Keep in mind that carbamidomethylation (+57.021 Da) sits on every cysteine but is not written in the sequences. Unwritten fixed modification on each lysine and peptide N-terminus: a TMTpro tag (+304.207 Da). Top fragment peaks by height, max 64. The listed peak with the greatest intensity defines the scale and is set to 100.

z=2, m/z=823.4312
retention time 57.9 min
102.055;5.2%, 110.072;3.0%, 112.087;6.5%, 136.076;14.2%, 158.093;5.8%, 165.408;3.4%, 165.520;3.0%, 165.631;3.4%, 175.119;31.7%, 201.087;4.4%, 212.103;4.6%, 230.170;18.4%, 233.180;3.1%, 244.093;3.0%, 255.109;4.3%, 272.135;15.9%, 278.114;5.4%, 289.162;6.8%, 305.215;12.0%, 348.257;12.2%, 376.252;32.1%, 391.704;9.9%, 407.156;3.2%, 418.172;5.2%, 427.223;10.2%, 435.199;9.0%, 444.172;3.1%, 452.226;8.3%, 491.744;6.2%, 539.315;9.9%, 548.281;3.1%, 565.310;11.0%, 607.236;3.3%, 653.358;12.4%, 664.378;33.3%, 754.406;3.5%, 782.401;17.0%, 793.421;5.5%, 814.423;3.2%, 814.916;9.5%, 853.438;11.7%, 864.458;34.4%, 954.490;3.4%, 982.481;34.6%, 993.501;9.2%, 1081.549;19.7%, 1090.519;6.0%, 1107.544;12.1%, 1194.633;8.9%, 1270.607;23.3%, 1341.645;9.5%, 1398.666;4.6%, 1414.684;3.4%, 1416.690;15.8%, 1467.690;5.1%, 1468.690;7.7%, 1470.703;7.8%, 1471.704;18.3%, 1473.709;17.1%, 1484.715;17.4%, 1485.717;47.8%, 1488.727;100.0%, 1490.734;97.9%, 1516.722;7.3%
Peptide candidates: {"AYNEAEVLYNR": 0.99}
Molecular formula: C67[13C]7H113N17[15N]2O23
Precursor error: +2.8 ppm
Bonds covered: 10 of 10
Neutral mass: 1644.848 Da
Order not fixed by the main ion series: none
Peak identities:
102.055;5.2% <imm. E>, 110.072;3.0% <?>, 112.087;6.5% <imm. R-NH3>, 136.076;14.2% <imm. Y>, 158.093;5.8% <y1-NH3>, 165.408;3.4% <?>, 165.520;3.0% <?>, 165.631;3.4% <?>, 175.119;31.7% <y1>, 201.087;4.4% <int. EA>, 212.103;4.6% <?>, 230.170;18.4% <?>, 233.180;3.1% <?>, 244.093;3.0% <int. NE>, 255.109;4.3% <?>, 272.135;15.9% <y2-NH3>, 278.114;5.4% <int. YN>, 289.162;6.8% <y2>, 305.215;12.0% <cleaved tag>, 348.257;12.2% <a1>, 376.252;32.1% <b1>, 391.704;9.9% <?>, 407.156;3.2% <int. YNE>, 418.172;5.2% <?>, 427.223;10.2% <?>, 435.199;9.0% <y3-NH3>, 444.172;3.1% <int. NEAE>, 452.226;8.3% <y3>, 491.744;6.2% <?>, 539.315;9.9% <b2>, 548.281;3.1% <y4-NH3>, 565.310;11.0% <y4>, 607.236;3.3% <?>, 653.358;12.4% <b3>, 664.378;33.3% <y5>, 754.406;3.5% <a4>, 782.401;17.0% <b4>, 793.421;5.5% <y6>, 814.423;3.2% <parent-H2O(2+)>, 814.916;9.5% <parent-NH3(2+)>, 853.438;11.7% <b5>, 864.458;34.4% <y7>, 954.490;3.4% <a6>, 982.481;34.6% <b6>, 993.501;9.2% <y8>, 1081.549;19.7% <b7>, 1090.519;6.0% <y9-NH3>, 1107.544;12.1% <y9>, 1194.633;8.9% <b8>, 1270.607;23.3% <y10>, 1341.645;9.5% <?>, 1398.666;4.6% <?>, 1414.684;3.4% <?>, 1416.690;15.8% <?>, 1467.690;5.1% <?>, 1468.690;7.7% <?>, 1470.703;7.8% <?>, 1471.704;18.3% <?>, 1473.709;17.1% <?>, 1484.715;17.4% <?>, 1485.717;47.8% <?>, 1488.727;100.0% <?>, 1490.734;97.9% <?>, 1516.722;7.3% <?>

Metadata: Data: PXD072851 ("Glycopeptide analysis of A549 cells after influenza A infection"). Experimental condition: organism: Homo sapiens; influenza A virus; strain: A549; material: cells; fraction: F13. The proteins had been digested by trypsin. Fragmentation: HCD.